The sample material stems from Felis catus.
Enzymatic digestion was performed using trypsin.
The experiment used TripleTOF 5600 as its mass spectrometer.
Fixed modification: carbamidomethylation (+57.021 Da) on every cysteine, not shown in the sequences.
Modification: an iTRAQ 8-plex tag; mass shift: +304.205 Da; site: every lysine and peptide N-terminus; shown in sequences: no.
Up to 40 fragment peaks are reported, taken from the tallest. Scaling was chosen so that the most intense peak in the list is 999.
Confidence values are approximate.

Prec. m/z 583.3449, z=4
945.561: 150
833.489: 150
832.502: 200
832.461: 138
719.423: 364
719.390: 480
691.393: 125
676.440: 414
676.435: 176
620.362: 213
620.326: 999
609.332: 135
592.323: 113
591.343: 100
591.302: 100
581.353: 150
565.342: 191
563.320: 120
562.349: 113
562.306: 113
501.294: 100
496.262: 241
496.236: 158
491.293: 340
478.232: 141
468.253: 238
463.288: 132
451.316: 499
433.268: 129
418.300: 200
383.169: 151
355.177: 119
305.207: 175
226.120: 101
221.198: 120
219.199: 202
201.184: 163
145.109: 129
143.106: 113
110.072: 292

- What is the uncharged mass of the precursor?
  2329.350 Da = 4 × (m/z − 1.00728).

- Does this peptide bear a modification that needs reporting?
  No.

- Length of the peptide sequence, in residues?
  15 residues long.

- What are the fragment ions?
  y1+: 451.316
y3+: 676.435
b1+: 491.293
b2+: 620.326
b3+: 719.390
b4+: 832.502
b5+: 945.561
y2-NH3+: 562.349
a1+: 463.288
a3+: 691.393
internal-PQ: 226.120
Imm-H: 110.072

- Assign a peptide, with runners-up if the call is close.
  WEVLIGSTHILTPQK, probability 99%

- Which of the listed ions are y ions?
  y1 and y3.